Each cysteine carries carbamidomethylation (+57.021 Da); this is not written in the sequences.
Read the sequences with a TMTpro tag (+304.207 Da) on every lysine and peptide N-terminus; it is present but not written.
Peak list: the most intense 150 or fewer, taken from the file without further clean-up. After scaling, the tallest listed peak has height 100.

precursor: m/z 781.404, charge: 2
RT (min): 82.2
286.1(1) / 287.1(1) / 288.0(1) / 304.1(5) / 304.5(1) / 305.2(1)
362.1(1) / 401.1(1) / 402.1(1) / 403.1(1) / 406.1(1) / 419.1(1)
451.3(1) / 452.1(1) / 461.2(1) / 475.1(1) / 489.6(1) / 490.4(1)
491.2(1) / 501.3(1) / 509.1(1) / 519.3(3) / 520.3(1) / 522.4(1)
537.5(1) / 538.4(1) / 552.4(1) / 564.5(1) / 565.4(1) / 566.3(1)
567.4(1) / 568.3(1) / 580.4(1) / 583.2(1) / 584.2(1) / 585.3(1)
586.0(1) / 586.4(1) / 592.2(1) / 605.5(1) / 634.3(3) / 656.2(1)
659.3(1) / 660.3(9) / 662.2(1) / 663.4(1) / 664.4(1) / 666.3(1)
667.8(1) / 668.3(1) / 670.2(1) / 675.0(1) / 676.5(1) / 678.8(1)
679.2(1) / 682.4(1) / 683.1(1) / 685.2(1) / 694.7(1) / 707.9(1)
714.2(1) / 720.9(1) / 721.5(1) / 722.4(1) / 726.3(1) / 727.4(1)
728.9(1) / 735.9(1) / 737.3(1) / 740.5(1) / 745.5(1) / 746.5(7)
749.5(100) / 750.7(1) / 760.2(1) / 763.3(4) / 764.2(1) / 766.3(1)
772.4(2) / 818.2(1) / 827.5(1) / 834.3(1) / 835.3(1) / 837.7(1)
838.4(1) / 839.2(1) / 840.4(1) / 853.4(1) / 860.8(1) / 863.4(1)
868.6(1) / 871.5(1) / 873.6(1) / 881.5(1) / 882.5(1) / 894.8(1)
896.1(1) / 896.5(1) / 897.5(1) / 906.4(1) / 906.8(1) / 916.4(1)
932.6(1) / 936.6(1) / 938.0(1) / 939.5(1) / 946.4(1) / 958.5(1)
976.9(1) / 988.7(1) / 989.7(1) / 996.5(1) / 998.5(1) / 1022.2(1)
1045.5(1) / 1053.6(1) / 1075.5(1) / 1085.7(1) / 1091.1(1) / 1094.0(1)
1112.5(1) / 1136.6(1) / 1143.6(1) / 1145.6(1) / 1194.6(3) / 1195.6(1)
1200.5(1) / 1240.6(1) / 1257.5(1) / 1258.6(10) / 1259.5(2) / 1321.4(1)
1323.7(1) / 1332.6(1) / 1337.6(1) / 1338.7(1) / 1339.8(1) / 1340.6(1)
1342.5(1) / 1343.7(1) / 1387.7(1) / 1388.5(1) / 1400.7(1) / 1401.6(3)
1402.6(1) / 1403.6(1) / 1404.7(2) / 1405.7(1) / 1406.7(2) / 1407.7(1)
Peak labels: y2 304.1, b9 1258.6, b9 M+1 1259.5
Top candidate: GM[Oxidation]FALGVFDER, fairly confident
Modified residues: oxidation on M2
Monoisotopic mass: 1560.7931 Da
Matched intensity: 8%
Source protein: asparagine synthase (glutamine-hydrolyzing) (KY5_0162c, A0A291Q0G2)
Location: 120-130
Species: Streptomyces formicae
Neutral mass: 1560.793 Da

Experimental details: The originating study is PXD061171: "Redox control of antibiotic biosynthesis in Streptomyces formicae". The sample was prepared from Streptomyces formicae. Recorded for this sample: material: whole-cell biomass; medium: SFM agar; time: 5 days growth. Proteins were subjected to digestion with trypsin. These are CID spectra acquired on Orbitrap Eclipse. Expect fragment mass errors of up to 0.5 m/z.